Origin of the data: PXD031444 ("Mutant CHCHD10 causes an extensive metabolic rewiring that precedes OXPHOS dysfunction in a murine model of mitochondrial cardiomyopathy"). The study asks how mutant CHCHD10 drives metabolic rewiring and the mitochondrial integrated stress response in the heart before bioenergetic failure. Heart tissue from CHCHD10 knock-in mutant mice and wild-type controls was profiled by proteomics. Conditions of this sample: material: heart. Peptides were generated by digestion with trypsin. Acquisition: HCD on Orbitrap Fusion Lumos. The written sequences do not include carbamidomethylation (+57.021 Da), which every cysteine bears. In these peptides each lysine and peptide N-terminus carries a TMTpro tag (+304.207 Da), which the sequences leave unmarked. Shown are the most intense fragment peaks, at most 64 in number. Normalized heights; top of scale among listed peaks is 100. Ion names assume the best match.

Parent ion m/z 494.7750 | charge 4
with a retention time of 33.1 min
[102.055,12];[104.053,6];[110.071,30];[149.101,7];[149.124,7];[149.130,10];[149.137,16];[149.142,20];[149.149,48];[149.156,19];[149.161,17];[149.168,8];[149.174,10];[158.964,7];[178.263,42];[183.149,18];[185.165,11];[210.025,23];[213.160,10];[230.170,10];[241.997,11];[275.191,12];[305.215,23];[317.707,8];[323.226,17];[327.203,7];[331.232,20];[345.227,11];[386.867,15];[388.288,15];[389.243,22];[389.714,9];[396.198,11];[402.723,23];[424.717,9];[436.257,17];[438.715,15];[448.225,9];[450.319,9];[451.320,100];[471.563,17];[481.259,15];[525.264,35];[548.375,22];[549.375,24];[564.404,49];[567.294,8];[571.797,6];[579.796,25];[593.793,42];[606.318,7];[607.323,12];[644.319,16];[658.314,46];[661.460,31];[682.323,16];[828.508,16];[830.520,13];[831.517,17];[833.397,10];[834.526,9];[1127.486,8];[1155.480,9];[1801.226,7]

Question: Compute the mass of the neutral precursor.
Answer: By the relation M = (m/z − 1.00728) × 4, M is 1975.071 Da.

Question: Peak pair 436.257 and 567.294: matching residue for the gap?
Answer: Subtraction gives 131.037, which matches the residue mass of methionine (M) (131.040).

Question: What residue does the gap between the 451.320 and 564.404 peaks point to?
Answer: The peaks are 113.084 apart, matching leucine or isoleucine (L/I) with residue mass 113.084.

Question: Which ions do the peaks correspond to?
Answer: 451.320 y_1 +K, 564.404 y_2 +L, 661.460 y_3 +P, 331.232 y_3²⁺, 436.257 b_1 +M, 567.294 b_2 +M, 682.323 b_3 +N(deam), 448.225 b_5²⁺ +GR, 525.264 b_7²⁺ +PG, 593.793 b_8²⁺ +H, 396.198 b_8³⁺, 658.314 b_9²⁺ +E, 471.563 b_10³⁺ +P, 102.055 immonium E, 104.053 immonium M, 110.071 immonium H, 305.215 cleaved tag

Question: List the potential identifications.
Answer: MMN(deam)GRPGHEPLK (99%)

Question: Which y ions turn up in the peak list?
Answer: y1, y2 and y3.